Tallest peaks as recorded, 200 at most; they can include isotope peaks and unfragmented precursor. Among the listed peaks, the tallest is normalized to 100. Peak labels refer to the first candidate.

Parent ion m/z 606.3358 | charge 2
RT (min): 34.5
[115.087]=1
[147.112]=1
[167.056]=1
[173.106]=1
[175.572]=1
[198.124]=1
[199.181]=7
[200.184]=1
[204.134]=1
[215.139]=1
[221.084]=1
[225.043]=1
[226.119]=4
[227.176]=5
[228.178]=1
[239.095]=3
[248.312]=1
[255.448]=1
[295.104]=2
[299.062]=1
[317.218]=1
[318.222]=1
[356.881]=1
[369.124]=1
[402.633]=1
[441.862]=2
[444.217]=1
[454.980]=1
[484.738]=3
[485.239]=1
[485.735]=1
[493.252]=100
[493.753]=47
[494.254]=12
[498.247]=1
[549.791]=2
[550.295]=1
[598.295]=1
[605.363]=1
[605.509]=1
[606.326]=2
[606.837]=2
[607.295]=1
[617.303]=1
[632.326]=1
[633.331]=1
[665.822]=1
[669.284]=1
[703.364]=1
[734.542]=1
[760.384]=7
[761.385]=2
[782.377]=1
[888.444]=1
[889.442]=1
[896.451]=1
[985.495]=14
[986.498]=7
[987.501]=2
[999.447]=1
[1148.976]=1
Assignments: y1 147.112; y2 204.134; y3 317.218; y6 632.326; y7 703.364; y8 760.384; y9 888.444; y10 985.495; y10²⁺ 493.252; y11²⁺ 549.791; b2 227.176; y10-NH3²⁺ 484.738; a2 199.181; int. PQ-CO 198.124; int. PQ 226.119; a2 isotope 200.184; b2 isotope 228.178; y10-NH3²⁺ isotope 485.239; y10²⁺ isotope 493.753; y10²⁺ 2nd isotope 494.254; y11²⁺ isotope 550.295; y6 isotope 633.331; y8 isotope 761.385; y9 isotope 889.442; y10 isotope 986.498; y10 2nd isotope 987.501
Proposed sequence: LLPQGAGEEIGK
Confidence: almost certain, 99%
Formula: C53H90N14O18
Theoretical neutral mass: 1210.6558 Da
Mass error: +1.1 ppm
Share of listed intensity explained: 90%
From protein: Protocadherin beta-5 (PCDHB5, Q9Y5E4)
Species: Homo sapiens
Precursor neutral mass: 1210.657 Da

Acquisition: Sample from Homo sapiens. Fragmentation = HCD.